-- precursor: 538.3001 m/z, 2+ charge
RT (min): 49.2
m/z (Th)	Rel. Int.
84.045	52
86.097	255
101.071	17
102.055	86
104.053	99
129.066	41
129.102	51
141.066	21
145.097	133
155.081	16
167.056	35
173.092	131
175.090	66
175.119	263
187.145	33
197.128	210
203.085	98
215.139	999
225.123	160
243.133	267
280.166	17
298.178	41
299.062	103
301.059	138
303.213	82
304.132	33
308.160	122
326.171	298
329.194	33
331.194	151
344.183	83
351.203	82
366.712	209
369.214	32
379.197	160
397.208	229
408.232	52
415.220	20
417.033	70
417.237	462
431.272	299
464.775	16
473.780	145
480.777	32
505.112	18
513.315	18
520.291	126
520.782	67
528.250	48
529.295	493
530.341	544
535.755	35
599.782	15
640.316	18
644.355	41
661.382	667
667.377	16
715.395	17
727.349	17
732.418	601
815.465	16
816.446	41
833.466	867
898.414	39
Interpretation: ELTAMVQKR
Reliability: 99%
Formula: C45H82N14O14S
Matched intensity: 82%
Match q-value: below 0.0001
Order not shown by the fragments: none
Matched peaks:
| m/z | ion |
|---|---|
| 215.139 | a2 |
| 833.466 | y7 |
| 661.382 | y5 |
| 732.418 | y6 |
| 530.341 | y4 |
| 529.295 | parent-H2O++ |
| 417.237 | y7++ |
| 431.272 | y3 |
| 326.171 | b3-H2O |
| 243.133 | b2 |
| 175.119 | y1 |
| 86.097 | imm. L/I |
| 397.208 | b4-H2O |
| 366.712 | y6++ |
| 225.123 | b2-H2O |
| 331.194 | y5++ |
| 473.780 | y8++ |
| 145.097 | TA-CO internal |
| 173.092 | TA internal |
| 104.053 | imm. M |
| 102.055 | a1 |
| 344.183 | b3 |
| 303.213 | y2 |
| 84.045 | imm. E-H2O |
| 408.232 | y7-H2O++ |
| 528.250 | b5-H2O |
| 644.355 | y5-NH3 |
| 816.446 | y7-NH3 |
| 304.132 | TAM internal |
| 415.220 | b4 |
| 513.315 | y4-NH3 |
| 715.395 | y6-NH3 |
| 101.071 | imm. Q |
| 464.775 | y8-H2O++ |
| 155.081 | TA-H2O internal |
Probably mixed in: MALTGAATGNSSSHGPR/3 at m/z 538.93, with b2 203.085, y3 329.194, y6 640.316, y7 727.349, y9 898.414

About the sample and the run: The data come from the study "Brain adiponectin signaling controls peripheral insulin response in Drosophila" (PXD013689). Source species: Drosophila melanogaster. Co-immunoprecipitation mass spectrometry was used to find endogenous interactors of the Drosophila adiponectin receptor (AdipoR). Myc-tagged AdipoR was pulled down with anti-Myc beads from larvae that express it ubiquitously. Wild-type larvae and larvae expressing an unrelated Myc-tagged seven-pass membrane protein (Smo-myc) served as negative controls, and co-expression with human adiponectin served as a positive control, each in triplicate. Experimental condition: material: whole larvae lysate; extract: anti-Myc immunoprecipitation. Digestion: trypsin. Measurements were performed with Q Exactive as the instrument.